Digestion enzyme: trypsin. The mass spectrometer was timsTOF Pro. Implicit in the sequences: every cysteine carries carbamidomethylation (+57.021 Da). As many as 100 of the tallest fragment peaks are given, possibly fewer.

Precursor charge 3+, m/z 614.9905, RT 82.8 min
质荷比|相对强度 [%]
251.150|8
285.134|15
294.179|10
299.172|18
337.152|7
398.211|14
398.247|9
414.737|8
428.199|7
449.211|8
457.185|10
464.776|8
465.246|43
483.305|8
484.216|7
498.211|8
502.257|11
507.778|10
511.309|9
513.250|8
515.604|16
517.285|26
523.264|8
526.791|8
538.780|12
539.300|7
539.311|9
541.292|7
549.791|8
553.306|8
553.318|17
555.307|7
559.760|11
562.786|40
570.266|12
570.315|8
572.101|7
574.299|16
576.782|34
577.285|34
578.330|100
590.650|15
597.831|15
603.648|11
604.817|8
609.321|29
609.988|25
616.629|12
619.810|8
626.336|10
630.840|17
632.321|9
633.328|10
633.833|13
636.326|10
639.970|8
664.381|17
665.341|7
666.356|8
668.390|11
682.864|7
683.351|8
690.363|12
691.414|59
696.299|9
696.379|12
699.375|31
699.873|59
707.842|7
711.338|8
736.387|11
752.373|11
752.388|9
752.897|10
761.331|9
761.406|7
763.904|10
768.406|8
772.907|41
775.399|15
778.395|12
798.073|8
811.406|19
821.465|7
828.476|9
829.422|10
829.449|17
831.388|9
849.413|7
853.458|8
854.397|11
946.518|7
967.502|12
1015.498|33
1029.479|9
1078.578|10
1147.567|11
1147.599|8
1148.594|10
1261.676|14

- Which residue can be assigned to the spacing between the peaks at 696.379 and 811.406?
  The residue matching the gap of 115.027 is aspartate (D), residue mass 115.027.

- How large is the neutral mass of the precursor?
  First m/z − 1.00728, then × 3: 1841.950 Da.

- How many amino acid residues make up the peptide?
  16 residues in total.

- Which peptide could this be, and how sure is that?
  GQLFHIDFGHILGNFK
Estimated confidence: 0.99

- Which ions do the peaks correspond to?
  y(2) 294.179 | b(3) 299.172 | y(7)²⁺ 414.737 | internal DFGH 457.185 | y(4) 465.246 | internal FHID 513.250 | y(13)³⁺ 515.604 | y(10)²⁺ 574.299 | b(10)²⁺ 576.782 | b(10)²⁺+i 577.285 | y(5) 578.330 | parent-NH3³⁺ 609.321 | y(11)²⁺ 630.840 | b(11)²⁺ 633.328 | b(11)²⁺+i 633.833 | a(6) 668.390 | y(12)-H2O²⁺ 690.363 | y(6) 691.414 | b(6) 696.379 | y(12)²⁺ 699.375 | y(13)-H2O²⁺ 763.904 | y(13)²⁺ 772.907 | b(14)²⁺ 775.399 | b(7) 811.406 | y(7) 828.476 | y(14)²⁺ 829.449 | b(9) 1015.498 | y(10) 1147.599 | y(10)+i 1148.594